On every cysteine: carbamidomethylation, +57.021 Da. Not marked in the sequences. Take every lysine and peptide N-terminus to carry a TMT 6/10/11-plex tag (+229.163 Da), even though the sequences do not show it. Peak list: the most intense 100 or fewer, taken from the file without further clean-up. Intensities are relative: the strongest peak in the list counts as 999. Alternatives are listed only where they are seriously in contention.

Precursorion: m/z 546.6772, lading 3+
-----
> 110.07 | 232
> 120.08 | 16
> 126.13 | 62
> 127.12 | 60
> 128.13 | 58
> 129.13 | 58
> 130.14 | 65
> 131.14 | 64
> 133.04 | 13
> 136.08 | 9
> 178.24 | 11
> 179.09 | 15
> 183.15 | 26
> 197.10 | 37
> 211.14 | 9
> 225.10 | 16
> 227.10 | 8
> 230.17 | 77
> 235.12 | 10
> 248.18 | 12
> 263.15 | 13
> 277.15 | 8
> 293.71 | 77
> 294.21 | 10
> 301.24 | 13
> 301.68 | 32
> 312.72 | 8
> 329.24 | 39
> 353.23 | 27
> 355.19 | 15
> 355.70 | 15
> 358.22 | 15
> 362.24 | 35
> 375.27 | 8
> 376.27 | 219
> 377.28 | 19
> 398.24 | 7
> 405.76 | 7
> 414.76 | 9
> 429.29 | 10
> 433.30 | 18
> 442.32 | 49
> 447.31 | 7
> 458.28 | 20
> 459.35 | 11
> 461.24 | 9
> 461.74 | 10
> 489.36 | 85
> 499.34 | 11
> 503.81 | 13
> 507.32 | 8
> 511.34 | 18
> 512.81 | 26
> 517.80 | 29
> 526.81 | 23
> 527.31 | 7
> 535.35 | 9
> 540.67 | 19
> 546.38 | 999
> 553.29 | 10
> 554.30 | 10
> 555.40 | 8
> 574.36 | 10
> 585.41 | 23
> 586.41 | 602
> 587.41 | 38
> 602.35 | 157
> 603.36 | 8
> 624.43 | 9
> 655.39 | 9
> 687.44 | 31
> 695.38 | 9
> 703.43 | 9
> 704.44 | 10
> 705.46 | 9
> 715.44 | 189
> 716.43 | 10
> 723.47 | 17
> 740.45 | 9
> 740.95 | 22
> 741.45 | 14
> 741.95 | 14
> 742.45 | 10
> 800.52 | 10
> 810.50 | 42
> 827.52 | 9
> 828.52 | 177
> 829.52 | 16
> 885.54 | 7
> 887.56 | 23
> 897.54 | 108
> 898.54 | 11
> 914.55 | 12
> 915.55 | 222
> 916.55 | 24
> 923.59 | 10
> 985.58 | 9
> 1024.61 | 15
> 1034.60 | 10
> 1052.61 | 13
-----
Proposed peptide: VICILSHPIK, probability 0.99
Molecular formula: C70[13C]8H134N16[15N]2O17S
Precursor error: -0.4 ppm
Intensity explained: 66%
Bonds covered: 9 of 9
Protein: Rab GDP dissociation inhibitor (GDI2, A0ABI7Y7N5)
Taxon: Felis catus
Measured neutral mass: 1637.010 Da
Peaks accounted for: y1 +K 376.27, y2 +I 489.36, y3 +P 586.41, y3^2 293.71, y4 +H 723.47, y4^2 362.24, y5 +S 810.50, y5^2 405.76, y6 +L 923.59, y9^2 +ICI 655.39, b1 +V 329.24, b2 +I 442.32, b3 +C 602.35, b4 +I 715.44, b5 +L 828.52, b6 +S 915.55, b7 +H 1052.61, b7^2 526.81, y4-H2O 705.46, b6-H2O 897.54, b7-H2O 1034.60, b7-H2O^2 517.80, a1 301.24, a3 574.36, a4 687.44, a5 800.52, a6 887.56, a7 1024.61, prec-H2O^3 540.67, int PI-CO 183.15, int SH-CO 197.10, int PI 211.14, int SH 225.10, int HP 235.12, imm. H 110.07, imm. C(cam) 133.04, intact tag 230.17, tag reporter 126.13, tag reporter 127.12, tag reporter 128.13, tag reporter 129.13, tag reporter 130.14, tag reporter 131.14, y3^2 iso1 294.21, y1 iso1 377.28, b7^2 iso1 527.31, y3 iso1 587.41, b3 iso1 603.36, b5 iso1 829.52, b6-H2O iso1 898.54, b6 iso1 916.55

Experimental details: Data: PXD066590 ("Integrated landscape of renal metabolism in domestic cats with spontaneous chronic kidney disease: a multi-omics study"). Sample: Felis catus. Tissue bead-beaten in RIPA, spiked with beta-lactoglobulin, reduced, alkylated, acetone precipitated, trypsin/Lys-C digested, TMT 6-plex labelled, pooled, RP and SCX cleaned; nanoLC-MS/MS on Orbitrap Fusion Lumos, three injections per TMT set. Sample details: material: kidney cortex. The proteins had been digested by trypsin. Instrument used: Orbitrap Fusion Lumos.